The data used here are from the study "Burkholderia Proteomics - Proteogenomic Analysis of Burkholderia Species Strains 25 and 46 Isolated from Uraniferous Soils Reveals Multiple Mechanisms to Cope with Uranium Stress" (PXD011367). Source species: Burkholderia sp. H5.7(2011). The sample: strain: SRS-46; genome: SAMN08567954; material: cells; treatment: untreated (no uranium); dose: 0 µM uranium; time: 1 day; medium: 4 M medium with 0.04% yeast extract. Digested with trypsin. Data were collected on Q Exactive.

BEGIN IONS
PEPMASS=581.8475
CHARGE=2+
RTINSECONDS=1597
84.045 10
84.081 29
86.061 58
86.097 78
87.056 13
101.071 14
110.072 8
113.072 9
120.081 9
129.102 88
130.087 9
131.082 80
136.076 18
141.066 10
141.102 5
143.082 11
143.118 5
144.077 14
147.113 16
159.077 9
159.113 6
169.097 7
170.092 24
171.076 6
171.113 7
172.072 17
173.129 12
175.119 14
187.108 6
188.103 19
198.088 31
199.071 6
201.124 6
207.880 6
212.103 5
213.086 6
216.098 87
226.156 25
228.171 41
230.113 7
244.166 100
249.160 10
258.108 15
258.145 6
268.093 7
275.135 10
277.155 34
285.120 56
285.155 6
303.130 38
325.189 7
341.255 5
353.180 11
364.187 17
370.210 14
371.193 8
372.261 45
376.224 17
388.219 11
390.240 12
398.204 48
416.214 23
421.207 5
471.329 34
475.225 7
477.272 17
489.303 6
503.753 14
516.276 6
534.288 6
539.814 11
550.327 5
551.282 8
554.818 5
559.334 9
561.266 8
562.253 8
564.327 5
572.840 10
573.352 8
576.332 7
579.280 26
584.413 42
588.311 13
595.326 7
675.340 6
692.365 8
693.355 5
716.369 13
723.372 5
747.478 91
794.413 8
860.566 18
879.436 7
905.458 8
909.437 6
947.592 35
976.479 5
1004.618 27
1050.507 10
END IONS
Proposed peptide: (+57.02)-TGSIYIVKPK
Conf.: 85%
Modified residues: carbamidomethylation on the N-terminus | Chemical formula: C54H91N13O15 | Theoretical neutral mass: 1161.6758 Da | Share of listed intensity explained: 71% | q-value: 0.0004 | Order not shown by the fragments: none
Identified fragments:
- y1, 147.113
- y2, 244.166
- y3, 372.261
- y4, 471.329
- y5, 584.413
- y6, 747.478
- y7, 860.566
- y8, 947.592
- y9, 1004.618
- b1, 159.077
- b2, 216.098
- b3, 303.130
- b4, 416.214
- b5, 579.280
- b6, 692.365
- y1-H2O, 129.102
- y1-NH3, 130.087
- y2-H2O, 226.156
- b2-H2O, 198.088
- b3-H2O, 285.120
- b4-H2O, 398.204
- b5-H2O, 561.266
- a1, 131.082
- a2, 188.103
- a3, 275.135
- a4, 388.219
- a5, 551.282
- parent-H2O++, 572.840
- internal SI-CO, 173.129
- internal SI, 201.124
- internal VK, 228.171
- internal IY-CO, 249.160
- internal GSI, 258.145
- internal IY, 277.155
- internal IVK, 341.255
- internal SIY, 364.187
- internal YIV, 376.224
- internal IYI, 390.240
- internal GSIY, 421.207
- internal SIYI, 477.272
- imm K-NH3, 84.081
- imm L/I, 86.097
- imm Y, 136.076